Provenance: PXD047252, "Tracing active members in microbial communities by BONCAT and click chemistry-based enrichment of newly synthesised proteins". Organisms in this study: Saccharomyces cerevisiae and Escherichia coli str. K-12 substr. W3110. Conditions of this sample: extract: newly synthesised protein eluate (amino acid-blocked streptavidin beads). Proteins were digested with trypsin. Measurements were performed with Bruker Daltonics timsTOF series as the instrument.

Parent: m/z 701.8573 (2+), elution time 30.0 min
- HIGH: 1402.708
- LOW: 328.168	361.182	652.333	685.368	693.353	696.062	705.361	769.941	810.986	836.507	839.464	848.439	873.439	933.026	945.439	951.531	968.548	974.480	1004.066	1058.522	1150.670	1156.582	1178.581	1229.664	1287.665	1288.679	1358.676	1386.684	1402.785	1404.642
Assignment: PMVIEQTSRGER
Assignment confidence: 0.80
Neutral mass: 1401.700 Da
Peaks accounted for:
328.168,b3
361.182,y3
693.353,p-NH3²⁺
705.361,y6
945.439,y8-NH3
1058.522,y9-NH3
1287.665,y11-H2O
1288.679,y11-H2O iso1
1402.708,p